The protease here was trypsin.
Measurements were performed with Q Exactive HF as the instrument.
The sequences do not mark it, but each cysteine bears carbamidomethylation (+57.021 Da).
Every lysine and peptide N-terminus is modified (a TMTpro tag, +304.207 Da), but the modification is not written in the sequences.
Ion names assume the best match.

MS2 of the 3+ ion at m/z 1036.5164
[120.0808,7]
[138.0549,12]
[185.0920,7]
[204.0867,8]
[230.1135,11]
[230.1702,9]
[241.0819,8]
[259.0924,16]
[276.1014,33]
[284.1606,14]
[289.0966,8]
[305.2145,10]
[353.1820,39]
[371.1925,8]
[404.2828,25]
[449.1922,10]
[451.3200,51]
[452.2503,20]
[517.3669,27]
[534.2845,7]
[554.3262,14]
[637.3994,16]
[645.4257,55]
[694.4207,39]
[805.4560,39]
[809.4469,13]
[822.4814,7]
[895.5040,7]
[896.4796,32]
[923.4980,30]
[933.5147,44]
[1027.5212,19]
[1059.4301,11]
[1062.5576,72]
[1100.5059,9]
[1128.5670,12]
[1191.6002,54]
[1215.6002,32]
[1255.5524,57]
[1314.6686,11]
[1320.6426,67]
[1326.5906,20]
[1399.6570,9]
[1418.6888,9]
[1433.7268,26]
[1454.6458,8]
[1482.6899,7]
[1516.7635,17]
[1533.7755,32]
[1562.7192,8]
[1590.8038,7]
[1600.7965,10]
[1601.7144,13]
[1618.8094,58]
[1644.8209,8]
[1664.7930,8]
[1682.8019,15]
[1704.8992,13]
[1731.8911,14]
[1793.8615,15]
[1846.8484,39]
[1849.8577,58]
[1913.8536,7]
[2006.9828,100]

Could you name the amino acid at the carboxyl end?
Lysine, symbol K.

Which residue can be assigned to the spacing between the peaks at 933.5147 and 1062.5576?
The residue mass of glutamate (E) is 129.0426, which matches the gap of 129.0429.

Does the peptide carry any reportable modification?
No reportable modification.

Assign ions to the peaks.
ion	m/z
y1 +K	451.3200
y2 +W	637.3994
y3 +G	694.4207
y4 +D	809.4469
y5 +S	896.4796
y6 +M	1027.5212
y7 +T	1128.5670
y8 +S	1215.6002
y9 +V	1314.6686
b1 +V	404.2828
b2 +L	517.3669
b3 +Q	645.4257
b4 +C	805.4560
b5 +Q	933.5147
b6 +E	1062.5576
b7 +E	1191.6002
b8 +E	1320.6426
b9 +L	1433.7268
b12 +TQM	1793.8615
b10-H2O	1516.7635
b11-H2O	1644.8209
int(TQ)	230.1135
int(EE-H2O)	241.0819
int(EE)	259.0924
int(QC)	289.0966
cleaved tag	305.2145

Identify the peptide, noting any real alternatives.
VLQCQEEELTQMVSTMSDGWK
Posterior probability: 0.99

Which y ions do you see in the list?
y1, y2, y3, y4, y5, y6, y7, y8 and y9.

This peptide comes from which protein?
BTB/POZ domain-containing protein KCTD5 (Kctd5, B5DEL1), residues 160 to 180 (other genes whose proteins hold it: 1).

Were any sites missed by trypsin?
None.